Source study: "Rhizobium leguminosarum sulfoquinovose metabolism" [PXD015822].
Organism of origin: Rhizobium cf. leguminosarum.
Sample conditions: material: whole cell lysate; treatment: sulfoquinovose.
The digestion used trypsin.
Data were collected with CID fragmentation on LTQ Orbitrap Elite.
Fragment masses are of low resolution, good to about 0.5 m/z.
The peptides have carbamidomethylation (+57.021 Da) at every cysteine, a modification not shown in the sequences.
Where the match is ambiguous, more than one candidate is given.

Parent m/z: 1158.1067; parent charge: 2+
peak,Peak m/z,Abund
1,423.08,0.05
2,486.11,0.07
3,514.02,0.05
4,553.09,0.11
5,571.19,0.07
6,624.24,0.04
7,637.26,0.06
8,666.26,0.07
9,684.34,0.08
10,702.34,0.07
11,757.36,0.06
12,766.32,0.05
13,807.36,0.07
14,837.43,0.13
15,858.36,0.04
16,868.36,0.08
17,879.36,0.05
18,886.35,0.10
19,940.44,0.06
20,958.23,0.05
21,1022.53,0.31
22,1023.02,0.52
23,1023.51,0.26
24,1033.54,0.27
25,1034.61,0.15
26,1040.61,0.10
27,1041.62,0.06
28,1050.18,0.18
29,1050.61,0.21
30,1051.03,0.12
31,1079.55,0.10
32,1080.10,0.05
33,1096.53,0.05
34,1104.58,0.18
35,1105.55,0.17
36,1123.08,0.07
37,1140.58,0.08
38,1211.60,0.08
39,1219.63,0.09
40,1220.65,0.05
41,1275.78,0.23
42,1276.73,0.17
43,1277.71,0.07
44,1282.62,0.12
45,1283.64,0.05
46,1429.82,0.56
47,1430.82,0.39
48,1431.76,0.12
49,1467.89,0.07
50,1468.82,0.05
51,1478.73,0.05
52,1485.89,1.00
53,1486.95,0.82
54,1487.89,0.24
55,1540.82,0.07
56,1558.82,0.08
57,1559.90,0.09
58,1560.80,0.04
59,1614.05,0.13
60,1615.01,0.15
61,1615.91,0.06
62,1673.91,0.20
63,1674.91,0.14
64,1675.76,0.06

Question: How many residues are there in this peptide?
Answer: Its length is 22 residues.

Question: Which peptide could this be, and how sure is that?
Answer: TGLPSSVDEPLDAPVSIDVYIK 0.99

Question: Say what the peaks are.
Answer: 624.24 b7-H2O, 637.26 y5, 757.36 b8, 837.43 y7, 858.36 a9, 868.36 b9-H2O, 886.35 b9, 1023.02 y19++, 1033.54 y9, 1034.61 y9 13C, 1079.55 y20++ or b11-NH3, 1096.53 b11, 1104.58 y10, 1211.60 b12, 1219.63 y11, 1220.65 y11 13C, 1282.62 b13, 1283.64 b13 13C, 1429.82 y13, 1430.82 y13 13C, 1478.73 b15, 1540.82 y14-H2O, 1558.82 y14, 1559.90 y14 13C, 1673.91 y15, 1674.91 y15 13C